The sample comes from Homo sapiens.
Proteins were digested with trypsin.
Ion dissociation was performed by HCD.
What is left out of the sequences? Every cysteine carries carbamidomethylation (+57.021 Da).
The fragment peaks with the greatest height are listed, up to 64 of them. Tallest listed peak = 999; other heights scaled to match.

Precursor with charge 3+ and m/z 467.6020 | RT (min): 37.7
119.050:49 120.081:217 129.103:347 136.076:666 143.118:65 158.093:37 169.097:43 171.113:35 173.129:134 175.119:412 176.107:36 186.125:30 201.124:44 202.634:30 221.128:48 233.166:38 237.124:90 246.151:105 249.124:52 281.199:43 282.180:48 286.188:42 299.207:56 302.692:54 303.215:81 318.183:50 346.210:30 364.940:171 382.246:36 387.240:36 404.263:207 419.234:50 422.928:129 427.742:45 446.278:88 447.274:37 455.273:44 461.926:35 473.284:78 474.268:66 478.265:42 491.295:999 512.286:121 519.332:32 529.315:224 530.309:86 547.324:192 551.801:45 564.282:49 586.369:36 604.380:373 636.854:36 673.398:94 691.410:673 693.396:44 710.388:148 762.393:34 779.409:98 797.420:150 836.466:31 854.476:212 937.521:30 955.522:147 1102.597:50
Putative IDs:
- KGLFTYSLSTKR - very high, 99%
PTMs: none
Elemental formula: C64H105N17O18
Calculated mass: 1399.7823 Da
Mass error: +1.3 ppm
Protein: Fizzy-related protein homolog (FZR1, Q9UM11)
Residues: 125-136
Measured neutral mass: 1399.784 Da
Order taken from the database: none
What each peak is: 120.081 [Imm-F] | 136.076 [Imm-Y] | 143.118 [GL-CO internal] | 158.093 [y(1)-NH3] | 169.097 [b(2)-NH3] | 171.113 [GL internal] | 173.129 [SL-CO internal] | 175.119 [y(1)] | 186.125 [b(2)] | 201.124 [SL internal] | 202.634 [y(3)++] | 221.128 [FT-CO internal] | 246.151 [y(4)++] | 249.124 [FT internal] | 281.199 [b(3)-H2O] | 282.180 [b(3)-NH3] | 286.188 [y(2)-NH3] | 299.207 [b(3)] | 302.692 [y(5)++] | 303.215 [y(2)] | 318.183 [GLF internal] | 346.210 [y(6)++] | 387.240 [y(3)-NH3] | 404.263 [y(3)] | 419.234 [GLFT internal] | 427.742 [y(7)++] | 446.278 [b(4)] | 461.926 [p-NH3+++] | 473.284 [y(4)-H2O] | 474.268 [y(4)-NH3] | 478.265 [y(8)++] | 491.295 [y(4)] | 519.332 [a(5)] | 529.315 [b(5)-H2O] | 547.324 [b(5)] | 551.801 [y(9)++] | 586.369 [y(5)-H2O] | 604.380 [y(5)] | 636.854 [y(11)++] | 673.398 [y(6)-H2O] | 691.410 [y(6)] | 710.388 [b(6)] | 779.409 [b(7)-H2O] | 797.420 [b(7)] | 836.466 [y(7)-H2O] | 854.476 [y(7)] | 937.521 [y(8)-H2O] | 955.522 [y(8)] | 1102.597 [y(9)]